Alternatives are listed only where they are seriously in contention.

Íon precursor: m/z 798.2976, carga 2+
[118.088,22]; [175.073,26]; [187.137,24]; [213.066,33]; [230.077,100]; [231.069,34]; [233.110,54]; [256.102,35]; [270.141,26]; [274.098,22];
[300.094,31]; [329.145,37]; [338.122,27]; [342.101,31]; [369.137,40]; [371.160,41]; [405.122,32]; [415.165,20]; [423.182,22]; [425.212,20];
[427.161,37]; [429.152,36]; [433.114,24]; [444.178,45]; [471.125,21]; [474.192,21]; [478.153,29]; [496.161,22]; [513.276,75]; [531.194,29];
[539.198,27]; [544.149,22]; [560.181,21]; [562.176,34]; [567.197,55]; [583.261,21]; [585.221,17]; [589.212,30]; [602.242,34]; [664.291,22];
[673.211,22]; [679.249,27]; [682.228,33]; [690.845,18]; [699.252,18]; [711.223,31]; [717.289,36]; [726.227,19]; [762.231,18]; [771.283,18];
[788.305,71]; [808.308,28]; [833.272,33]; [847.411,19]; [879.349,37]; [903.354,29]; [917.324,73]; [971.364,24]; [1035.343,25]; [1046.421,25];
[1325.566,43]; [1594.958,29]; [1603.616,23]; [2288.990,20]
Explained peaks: 118.09 is y1 +V; 233.11 is y2 +D; 679.25 is y6; 808.31 is y7 +E; 879.35 is y8 +A; 230.08 is b2 +DN; 329.15 is b3 +V; 444.18 is b4 +D; 531.19 is b5 +S; 602.24 is b6 +A; 717.29 is b7 +D; 788.31 is b8 +A; 917.32 is b9 +E; 1046.42 is b10 +E; 427.16 is b4-NH3; 585.22 is b6-NH3; 699.25 is b7-H2O; 771.28 is b8-NH3
Best hit: DNVDSADAEEDDSDV (0.99)
Modifications: none
Chemical formula: C60H90N16O35
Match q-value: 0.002
From protein: Amyloid-beta precursor protein (APP, P05067)
Protein positions: 194-208
Neutral mass: 1594.581 Da

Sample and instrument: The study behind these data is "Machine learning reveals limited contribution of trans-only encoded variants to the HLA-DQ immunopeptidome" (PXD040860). Taxon: Homo sapiens. Recorded for this sample: run type: fraction series; strain: IHW09031; material: HLA-homozygous B lymphoblastoid cells; medium: RPMI with 15% fetal bovine serum and sodium pyruvate; extract: HLA-DQ-bound peptides (SPVL3 antibody affinity eluate); fraction: RP-HPLC fraction 16. Protease treatment was omitted before the peptides were measured. The experiment used TripleTOF 5600 as its mass spectrometer.